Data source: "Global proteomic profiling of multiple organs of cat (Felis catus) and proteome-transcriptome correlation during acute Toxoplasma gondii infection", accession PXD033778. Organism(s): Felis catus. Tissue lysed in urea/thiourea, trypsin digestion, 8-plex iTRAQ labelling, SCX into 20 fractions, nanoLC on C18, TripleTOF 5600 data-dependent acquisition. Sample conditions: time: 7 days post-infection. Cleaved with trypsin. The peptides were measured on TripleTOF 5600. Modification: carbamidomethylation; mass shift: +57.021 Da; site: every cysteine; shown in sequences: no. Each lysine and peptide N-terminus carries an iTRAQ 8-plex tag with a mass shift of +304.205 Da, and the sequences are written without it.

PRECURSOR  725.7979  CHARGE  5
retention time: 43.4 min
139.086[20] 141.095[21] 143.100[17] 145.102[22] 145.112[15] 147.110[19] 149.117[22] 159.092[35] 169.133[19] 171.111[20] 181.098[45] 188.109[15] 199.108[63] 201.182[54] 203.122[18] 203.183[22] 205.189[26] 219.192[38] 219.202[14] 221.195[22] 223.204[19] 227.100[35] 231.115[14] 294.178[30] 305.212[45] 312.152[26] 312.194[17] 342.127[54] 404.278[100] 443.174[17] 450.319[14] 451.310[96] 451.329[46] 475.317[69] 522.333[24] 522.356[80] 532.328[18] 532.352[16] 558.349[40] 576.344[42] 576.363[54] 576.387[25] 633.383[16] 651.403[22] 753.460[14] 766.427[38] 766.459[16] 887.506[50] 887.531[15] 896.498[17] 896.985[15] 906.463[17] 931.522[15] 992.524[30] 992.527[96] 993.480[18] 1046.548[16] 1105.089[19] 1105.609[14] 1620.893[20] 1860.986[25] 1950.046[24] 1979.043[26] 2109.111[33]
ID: VATPVDWKDGDSVMVLPTIPEDEAK
Confidence: firm, 99%
Next best: none
Chemical formula: C141[13C]21H262N37[15N]3O50S; Calculated mass: 3623.9525 Da; Precursor error: +0.2 ppm; Intensity explained: 45%; Cleavages seen: 15 of 24; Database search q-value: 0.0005; Source protein: Peroxiredoxin-6 (PRDX6, A0ABI7WE97); Position in protein: 197-221; Protein's organism: Felis catus
Identified fragments: imm(W) (159.092); whole tag (305.212); int PVD (312.152); int PED (342.127); b1 (404.278); y1 (451.310); b2 (475.317); y2 (522.356); b3-H2O (558.349); b3 (576.363); y3-H2O (633.383); y3 (651.403); b8++ (753.460); y4 (766.427); b6 (887.506); b11++ (896.985); y6 (992.524); b14-H2O++ (1046.548); b15++ (1105.089); y7 (1105.609); b9 (1620.893); b13 (1979.043)